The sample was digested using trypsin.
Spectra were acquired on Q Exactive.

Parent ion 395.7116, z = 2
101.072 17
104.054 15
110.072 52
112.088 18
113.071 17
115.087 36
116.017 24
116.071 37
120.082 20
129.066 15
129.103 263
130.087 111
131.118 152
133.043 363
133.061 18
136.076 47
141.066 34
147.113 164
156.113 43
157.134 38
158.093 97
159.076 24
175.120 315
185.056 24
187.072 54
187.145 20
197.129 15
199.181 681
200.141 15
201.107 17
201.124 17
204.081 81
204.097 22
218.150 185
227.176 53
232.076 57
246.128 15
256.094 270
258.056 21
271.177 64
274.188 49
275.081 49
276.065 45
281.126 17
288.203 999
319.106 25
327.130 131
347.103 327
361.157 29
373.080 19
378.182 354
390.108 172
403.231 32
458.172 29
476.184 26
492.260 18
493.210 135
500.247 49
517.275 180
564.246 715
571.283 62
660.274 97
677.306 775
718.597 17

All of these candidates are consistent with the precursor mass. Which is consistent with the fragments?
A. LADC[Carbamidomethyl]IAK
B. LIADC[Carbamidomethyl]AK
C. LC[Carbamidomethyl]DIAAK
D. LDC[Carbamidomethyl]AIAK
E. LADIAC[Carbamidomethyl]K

B, namely LIADC[Carbamidomethyl]AK. b and y ions with a match: 2 for A, 6 for B, 2 for C, 2 for D and 2 for E.

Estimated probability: 99%
Peak annotations:
147.11  y1
218.15  y2
378.18  y3
493.21  y4
564.25  y5
227.18  b2
129.10  y1-H2O
130.09  y1-NH3
200.14  y2-H2O
201.12  y2-NH3
361.16  y3-NH3
476.18  y4-NH3
199.18  a2
347.10  internal ADC[Carbamidomethyl]
133.04  immonium C(cam)